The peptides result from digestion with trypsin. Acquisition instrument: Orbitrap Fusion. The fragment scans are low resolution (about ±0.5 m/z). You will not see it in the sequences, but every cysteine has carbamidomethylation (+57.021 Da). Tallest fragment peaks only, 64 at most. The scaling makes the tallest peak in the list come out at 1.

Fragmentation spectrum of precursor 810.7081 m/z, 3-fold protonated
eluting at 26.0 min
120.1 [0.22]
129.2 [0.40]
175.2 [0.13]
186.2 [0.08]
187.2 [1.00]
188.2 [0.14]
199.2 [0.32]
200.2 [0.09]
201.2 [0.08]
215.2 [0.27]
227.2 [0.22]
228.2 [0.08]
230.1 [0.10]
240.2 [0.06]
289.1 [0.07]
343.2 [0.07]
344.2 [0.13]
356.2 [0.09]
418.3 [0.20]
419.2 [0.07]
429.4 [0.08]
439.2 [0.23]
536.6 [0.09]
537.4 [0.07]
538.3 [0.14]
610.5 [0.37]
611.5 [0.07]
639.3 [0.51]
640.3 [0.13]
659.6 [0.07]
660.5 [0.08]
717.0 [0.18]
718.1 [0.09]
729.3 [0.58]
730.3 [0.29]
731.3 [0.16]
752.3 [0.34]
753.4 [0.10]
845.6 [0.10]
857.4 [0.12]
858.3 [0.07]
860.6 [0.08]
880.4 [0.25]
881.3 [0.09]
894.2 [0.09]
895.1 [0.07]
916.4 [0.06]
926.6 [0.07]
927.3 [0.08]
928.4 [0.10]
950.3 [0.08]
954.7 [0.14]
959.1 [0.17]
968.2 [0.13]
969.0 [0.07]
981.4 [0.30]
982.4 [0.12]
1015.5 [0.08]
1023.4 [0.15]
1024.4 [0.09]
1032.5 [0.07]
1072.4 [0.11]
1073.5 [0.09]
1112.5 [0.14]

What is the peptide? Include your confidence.
LIEAEDNMNCQMTQITVTYR (near certain)

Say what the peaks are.
mz,ion
175.2,y1+
199.2,a2+
227.2,b2+
356.2,b3+
439.2,y3+
538.3,y4+
639.3,y5+
640.3,y5+ M+1
659.6,b11++
752.3,y6+
753.4,y6+ M+1
880.4,y7+ or y14++
916.4,b8+
981.4,y8+
982.4,y8+ M+1
1112.5,y9+